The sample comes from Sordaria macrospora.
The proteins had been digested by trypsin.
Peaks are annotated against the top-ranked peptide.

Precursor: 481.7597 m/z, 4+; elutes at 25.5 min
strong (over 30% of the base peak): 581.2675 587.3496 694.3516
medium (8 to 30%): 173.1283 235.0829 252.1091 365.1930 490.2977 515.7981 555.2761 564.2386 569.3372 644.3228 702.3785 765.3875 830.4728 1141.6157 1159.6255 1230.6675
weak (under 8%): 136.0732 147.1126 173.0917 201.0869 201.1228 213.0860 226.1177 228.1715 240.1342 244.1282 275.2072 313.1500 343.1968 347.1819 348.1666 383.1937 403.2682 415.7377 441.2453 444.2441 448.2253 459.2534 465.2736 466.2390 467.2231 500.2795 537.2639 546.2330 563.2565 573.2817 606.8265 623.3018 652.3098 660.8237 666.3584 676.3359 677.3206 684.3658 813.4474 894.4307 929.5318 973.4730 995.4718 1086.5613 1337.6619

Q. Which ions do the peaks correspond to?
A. 587.35 [y5] | 581.27 [b5] | 694.35 [b6] | 252.11 [b2] | 1159.63 [y10] | 1141.62 [y10-H2O] | 490.30 [y4] | 830.47 [y7] | 365.19 [b3] | 1230.67 [y11] | 702.38 [y6] | 569.34 [y5-H2O] | 515.80 [y9++] | 235.08 [b2-NH3] | 564.24 [b5-NH3] | 765.39 [b7] | 173.13 [int TV-CO] | 444.24 [int TVKD] | 1337.66 [b12] | 275.21 [y2] | 415.74 [y7++] | 441.25 [int PSQK] | 563.26 [b5-H2O] | 666.36 [a6] | 147.11 [y1] | 201.09 [int AE] | 465.27 [y8++] | 244.13 [int KD] | 173.09 [int AE-CO] | 213.09 [int DP] | 929.53 [y8] | 466.24 [b4] | 348.17 [b3-NH3] | 467.22 [int HLTD] | 677.32 [b6-NH3] | 201.12 [int TV] | 606.83 [y11-H2O++] | 448.23 [b4-H2O] | 313.15 [int PSQ] | 684.37 [y6-H2O] | 228.17 [int VK] | 347.18 [b3-H2O] | 343.20 [int VKD] | 894.43 [b8] | 676.34 [b6-H2O] | 995.47 [b9] | 403.27 [y3] | 383.19 [b7++] | 660.82 [b12-NH3++] | 813.45 [y7-NH3]

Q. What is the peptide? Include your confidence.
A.
  NHLTDLAETVKDPSQKK | 0.99

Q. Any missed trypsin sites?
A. 2 found, after K11 and K16.

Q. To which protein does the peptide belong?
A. UTP--glucose-1-phosphate uridylyltransferase (SMACR_04810, A0A8S8ZWD4), residues 51 to 67.

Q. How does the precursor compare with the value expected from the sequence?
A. The m/z should be 481.7588 in theory, so the error is +1.8 ppm.